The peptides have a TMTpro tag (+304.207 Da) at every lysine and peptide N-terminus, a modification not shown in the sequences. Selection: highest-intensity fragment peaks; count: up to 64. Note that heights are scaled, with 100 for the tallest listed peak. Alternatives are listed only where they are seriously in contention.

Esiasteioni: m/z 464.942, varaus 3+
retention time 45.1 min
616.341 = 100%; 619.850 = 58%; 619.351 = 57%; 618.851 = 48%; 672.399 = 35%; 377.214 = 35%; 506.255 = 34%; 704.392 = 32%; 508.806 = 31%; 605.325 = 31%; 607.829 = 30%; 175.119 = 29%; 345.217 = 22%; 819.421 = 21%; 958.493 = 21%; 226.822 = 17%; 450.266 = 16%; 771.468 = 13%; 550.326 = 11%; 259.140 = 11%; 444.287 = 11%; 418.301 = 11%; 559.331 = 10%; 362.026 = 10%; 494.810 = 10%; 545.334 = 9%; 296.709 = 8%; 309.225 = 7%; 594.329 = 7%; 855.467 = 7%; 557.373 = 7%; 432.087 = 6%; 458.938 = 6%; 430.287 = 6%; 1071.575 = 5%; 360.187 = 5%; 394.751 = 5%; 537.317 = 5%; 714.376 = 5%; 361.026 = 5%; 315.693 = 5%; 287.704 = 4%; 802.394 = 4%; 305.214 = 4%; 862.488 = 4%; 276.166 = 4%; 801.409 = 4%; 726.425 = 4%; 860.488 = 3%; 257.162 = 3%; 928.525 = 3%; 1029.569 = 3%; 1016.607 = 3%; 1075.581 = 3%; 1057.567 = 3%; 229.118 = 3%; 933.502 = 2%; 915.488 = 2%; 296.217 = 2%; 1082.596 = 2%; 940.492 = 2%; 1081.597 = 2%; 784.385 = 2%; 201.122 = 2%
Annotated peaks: y(1)+ (175.119) | internal-VE-CO (201.122) | internal-VE (229.118) | y(2)-NH3+ (259.140) | y(2)+ (276.166) | b(2)++ (287.704) | tag ion (305.214) | b(3)++ (345.217) | y(3)-NH3+ (360.187) | y(3)+ (377.214) | b(4)++ (394.751) | b(1)+ (418.301) | b(5)++ (444.287) | precursor-H2O+++ (458.938) | y(4)+ (506.255) | b(6)++ (508.806) | b(7)-H2O++ (550.326) | b(2)-NH3+ (557.373) | b(7)++ (559.331) | y(5)+ (605.325) | b(3)-NH3+ (672.399) | y(6)+ (704.392) | b(4)-NH3+ (771.468) | y(7)-H2O+ (801.409) | y(7)-NH3+ (802.394) | y(7)+ (819.421) | y(8)-NH3+ (958.493) | b(6)+ (1016.607)
Assignment: IRDVVETTR
Confidence in the match: 99%
PTMs: only the fixed ones; Monoisotopic mass: 1391.8057 Da; Intensity explained: 47%; Bonds covered: 8 of 8; Protein: Adventurous gliding motility protein S (aglS, Q6MPL2); Species: Bdellovibrio bacteriovorus; Order not shown by the fragments: none

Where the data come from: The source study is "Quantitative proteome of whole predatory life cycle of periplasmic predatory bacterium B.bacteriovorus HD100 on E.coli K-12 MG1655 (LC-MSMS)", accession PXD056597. Sample organism: Bdellovibrio bacteriovorus HD100. Sample details: strain: HD100 and K-12 MG1655; material: cell pellet; genotype: wild type; medium: Ca/HEPES buffer. Proteolysis: trypsin. Measurements were performed with Orbitrap Fusion Lumos as the instrument.